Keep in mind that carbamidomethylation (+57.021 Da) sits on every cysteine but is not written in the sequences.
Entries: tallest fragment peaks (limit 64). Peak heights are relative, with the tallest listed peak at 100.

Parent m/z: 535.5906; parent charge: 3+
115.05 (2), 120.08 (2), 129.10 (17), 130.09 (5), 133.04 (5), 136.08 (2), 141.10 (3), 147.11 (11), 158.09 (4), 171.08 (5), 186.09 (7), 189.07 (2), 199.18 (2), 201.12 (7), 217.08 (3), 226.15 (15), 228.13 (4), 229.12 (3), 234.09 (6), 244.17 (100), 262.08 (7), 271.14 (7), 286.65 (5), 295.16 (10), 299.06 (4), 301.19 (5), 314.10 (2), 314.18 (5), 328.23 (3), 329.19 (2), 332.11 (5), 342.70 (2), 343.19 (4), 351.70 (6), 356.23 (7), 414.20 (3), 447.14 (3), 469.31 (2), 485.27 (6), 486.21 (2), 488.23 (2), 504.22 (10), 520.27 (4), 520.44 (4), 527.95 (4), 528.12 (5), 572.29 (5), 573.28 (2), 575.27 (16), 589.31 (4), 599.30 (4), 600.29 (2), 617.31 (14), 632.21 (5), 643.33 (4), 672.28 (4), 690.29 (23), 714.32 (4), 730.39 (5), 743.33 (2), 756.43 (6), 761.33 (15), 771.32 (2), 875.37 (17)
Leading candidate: CTK(gg)IINADSEDPK
Reliability: almost certain, 99%
Monoisotopic mass: 1603.7512 Da
Mass error: -0.8 ppm
Share of listed intensity explained: 72%
Protein: 26S proteasome regulatory subunit 7 (Psmc2, P46471)
Order not shown by the fragments: C1-T2, E10-D11
Fragment assignments: y1-H2O = 129.10; y1-NH3 = 130.09; a1 = 133.04; y1 = 147.11; NA-CO internal = 158.09; NA internal = 186.09; SE internal = 217.08; y2-H2O = 226.15; IN internal = 228.13; a2 = 234.09; y2 = 244.17; b2 = 262.08; DSE-H2O internal = 314.10; K(gg)I-CO internal = 328.23; DSE internal = 332.11; K(gg)I internal = 356.23; b6-NH3++ = 414.20; DSED internal = 447.14; K(gg)II internal = 469.31; b3-H2O = 486.21; y4 = 488.23; b3 = 504.22; y5 = 575.27; a4 = 589.31; b4-H2O = 599.30; b4-NH3 = 600.29; b4 = 617.31; y6-H2O = 672.28; y6 = 690.29; b5 = 730.39; y7-H2O = 743.33; y7 = 761.33; y8 = 875.37

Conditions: The specimen is from Mus musculus. The sample: material: macrophages; treatment: lipopolysaccharide; extract: K-ε-GG ubiquitin remnant peptide enrichment. The peptides result from digestion with trypsin. Instrument = Q Exactive; fragmentation = HCD.